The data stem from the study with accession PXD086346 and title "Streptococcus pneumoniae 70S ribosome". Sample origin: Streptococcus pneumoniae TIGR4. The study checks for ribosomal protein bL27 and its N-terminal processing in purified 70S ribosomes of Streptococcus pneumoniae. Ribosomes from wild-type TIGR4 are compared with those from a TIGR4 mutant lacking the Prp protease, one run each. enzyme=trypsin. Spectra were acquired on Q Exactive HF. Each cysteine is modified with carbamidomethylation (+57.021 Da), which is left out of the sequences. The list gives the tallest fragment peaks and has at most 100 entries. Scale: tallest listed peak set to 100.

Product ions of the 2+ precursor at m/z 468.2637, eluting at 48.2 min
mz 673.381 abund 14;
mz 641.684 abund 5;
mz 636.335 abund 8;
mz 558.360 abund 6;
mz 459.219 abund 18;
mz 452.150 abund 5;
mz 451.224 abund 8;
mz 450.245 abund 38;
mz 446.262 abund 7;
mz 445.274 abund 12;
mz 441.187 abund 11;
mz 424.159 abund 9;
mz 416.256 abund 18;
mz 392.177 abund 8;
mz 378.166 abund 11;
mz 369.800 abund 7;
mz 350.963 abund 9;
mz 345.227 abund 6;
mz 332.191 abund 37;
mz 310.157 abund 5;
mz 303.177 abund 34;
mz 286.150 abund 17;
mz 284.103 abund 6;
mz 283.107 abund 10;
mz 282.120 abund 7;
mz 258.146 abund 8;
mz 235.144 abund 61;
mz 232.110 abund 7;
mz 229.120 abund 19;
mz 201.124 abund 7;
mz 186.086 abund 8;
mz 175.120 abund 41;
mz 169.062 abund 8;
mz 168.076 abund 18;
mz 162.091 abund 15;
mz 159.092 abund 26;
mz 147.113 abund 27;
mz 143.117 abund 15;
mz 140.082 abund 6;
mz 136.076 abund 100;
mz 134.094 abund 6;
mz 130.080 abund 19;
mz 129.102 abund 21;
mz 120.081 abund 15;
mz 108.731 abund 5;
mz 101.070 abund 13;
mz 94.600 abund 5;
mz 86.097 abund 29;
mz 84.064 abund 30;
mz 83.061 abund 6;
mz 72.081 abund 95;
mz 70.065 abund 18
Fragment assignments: 147.113 (y1+ +K), 332.191 (y3+ +GQ), 445.274 (y4+ +I), 558.360 (y5+ +L), 673.381 (y6+ +D), 378.166 (b3+ +VYD), 129.102 (y1-H2O+), 258.146 (y2-NH3+), 235.144 (a2+), 186.086 (int(GQ)), 201.124 (int(DL-CO)), 229.120 (int(DL)), 392.177 (int(YDL)), 72.081 (V immonium), 86.097 (L/I immonium), 101.070 (Q immonium), 136.076 (Y immonium)
Top hit: VYDLIGQK
ID confidence: 0.99
PTMs: none
Theoretical neutral mass: 934.5124 Da
Error: +0.5 ppm
Share of listed intensity explained: 50%
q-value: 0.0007
Species: Streptococcus pneumoniae